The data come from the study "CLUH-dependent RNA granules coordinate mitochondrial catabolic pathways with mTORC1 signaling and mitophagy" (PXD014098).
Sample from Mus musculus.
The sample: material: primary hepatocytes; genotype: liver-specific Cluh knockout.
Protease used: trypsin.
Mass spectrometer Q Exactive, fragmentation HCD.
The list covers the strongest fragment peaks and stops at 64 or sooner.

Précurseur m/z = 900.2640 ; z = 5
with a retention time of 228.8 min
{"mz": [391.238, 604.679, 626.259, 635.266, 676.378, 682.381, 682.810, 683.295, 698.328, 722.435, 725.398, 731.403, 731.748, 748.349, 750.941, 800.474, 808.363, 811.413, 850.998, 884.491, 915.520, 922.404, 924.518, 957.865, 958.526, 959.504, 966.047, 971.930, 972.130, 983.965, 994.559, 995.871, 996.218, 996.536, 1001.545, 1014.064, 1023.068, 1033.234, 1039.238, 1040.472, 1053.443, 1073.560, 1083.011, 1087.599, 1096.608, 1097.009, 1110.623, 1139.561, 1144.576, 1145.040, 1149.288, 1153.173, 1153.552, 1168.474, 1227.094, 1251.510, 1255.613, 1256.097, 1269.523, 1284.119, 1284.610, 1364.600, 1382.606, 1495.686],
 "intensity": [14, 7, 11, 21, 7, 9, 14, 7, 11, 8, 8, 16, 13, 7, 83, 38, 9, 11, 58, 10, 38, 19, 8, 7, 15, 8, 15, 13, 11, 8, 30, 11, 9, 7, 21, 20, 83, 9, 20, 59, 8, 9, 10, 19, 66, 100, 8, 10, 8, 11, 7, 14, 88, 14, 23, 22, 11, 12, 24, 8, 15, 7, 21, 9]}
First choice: [-17.0265]-QDPLSHFNMDTLLMTTHNLLFGGTETVGTTLRHAFLILMK (prob. 0.99)
Molecular formula: C202H318N52O58S3; Calculated mass: 4496.2695 Da; Error: +3.1 ppm; Matched intensity: 82%; Bond coverage: 20 of 39; Protein match: Cytochrome P450 2F2 (Cyp2f2, P33267); Location: 277-316; Neutral mass: 4496.284 Da; Order not shown by the fragments: Q1-F7, T15-N18, T29-I37, L38-K40
Explained peaks:
m/z 1097.009: b19++
m/z 1153.552: b20++
m/z 750.941: y13++
m/z 1023.068: y19++
m/z 1096.608: y20++
m/z 1040.472: b18++
m/z 850.998: y15++
m/z 800.474: y14++
m/z 915.520: y16++
m/z 994.559: y18++
m/z 1269.523: b11
m/z 1227.094: b21++
m/z 1251.510: b11-H2O
m/z 635.266: b11++
m/z 1382.606: b12
m/z 1001.545: y27+++
m/z 1039.238: y28+++
m/z 1014.064: y19-H2O++
m/z 922.404: b8
m/z 1087.599: y20-H2O++
m/z 731.403: y20+++
m/z 1284.610: b23++ isotope
m/z 966.047: y17++
m/z 1168.474: b10
m/z 682.810: b12-H2O++
m/z 391.238: y3
m/z 626.259: b11-H2O++
m/z 1255.613: b22++
m/z 1145.040: b20-NH3++
m/z 1495.686: b13
m/z 682.381: y19+++
m/z 808.363: b7
m/z 1284.119: b23++
m/z 1053.443: b9
m/z 722.435: y12++
m/z 1110.623: y30+++
m/z 957.865: y26+++
m/z 683.295: b12-NH3++
m/z 748.349: b13++
m/z 1364.600: b12-H2O